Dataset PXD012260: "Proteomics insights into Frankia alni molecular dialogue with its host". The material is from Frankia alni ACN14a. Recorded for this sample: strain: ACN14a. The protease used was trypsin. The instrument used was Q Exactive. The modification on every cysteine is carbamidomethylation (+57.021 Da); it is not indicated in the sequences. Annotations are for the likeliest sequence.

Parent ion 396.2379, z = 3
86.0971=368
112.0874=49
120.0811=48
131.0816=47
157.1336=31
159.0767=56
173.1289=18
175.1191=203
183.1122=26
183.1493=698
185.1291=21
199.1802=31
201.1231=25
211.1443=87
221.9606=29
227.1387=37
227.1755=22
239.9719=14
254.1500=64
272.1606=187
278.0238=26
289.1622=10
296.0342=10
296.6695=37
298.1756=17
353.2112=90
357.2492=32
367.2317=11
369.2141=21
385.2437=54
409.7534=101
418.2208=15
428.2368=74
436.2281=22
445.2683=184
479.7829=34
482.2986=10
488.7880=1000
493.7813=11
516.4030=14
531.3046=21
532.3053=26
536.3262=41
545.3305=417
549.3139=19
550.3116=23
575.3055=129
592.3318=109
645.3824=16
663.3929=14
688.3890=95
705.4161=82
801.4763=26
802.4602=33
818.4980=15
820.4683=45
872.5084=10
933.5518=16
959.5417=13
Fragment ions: 86.0971 imm(L/I); 112.0874 imm(R-NH3); 120.0811 imm(F); 131.0816 int SA-CO; 157.1336 int AI-CO; 159.0767 int SA; 173.1289 int IS-CO; 175.1191 y1; 183.1122 int IS-H2O; 183.1493 a2; 185.1291 int AI; 199.1802 int IL-CO; 201.1231 int IS; 211.1443 b2; 227.1755 int IL; 254.1500 int ISA-H2O; 272.1606 int ISA; 296.6695 y5²⁺; 298.1756 b3; 353.2112 y6²⁺; 369.2141 b4; 385.2437 int ISAI; 409.7534 y7²⁺; 418.2208 int FGGR; 428.2368 y4-NH3; 445.2683 y4; 479.7829 y9-H2O²⁺; 482.2986 b5; 488.7880 y9²⁺; 536.3262 y10-H2O²⁺; 545.3305 y10²⁺; 575.3055 y5-NH3; 592.3318 y5; 688.3890 y6-NH3; 705.4161 y6; 801.4763 y7-NH3; 818.4980 y7; 872.5084 y8-NH3; 959.5417 y9-NH3
Matches:
  PISAILFGGRR | 99%
Mods: none
Elemental formula: C54H91N17O13
Monoisotopic mass: 1185.6982 Da
Mass error: -5.3 ppm
Explained intensity: 91%
Source protein: Phosphoenolpyruvate carboxykinase [GTP] (pckG, Q0RCJ7)
Residues: 411-421
Protein's organism: Frankia alni
Precursor neutral mass: 1185.692 Da
Specificity: one end was not made by the enzyme
Residues the ladder does not order: G8-R10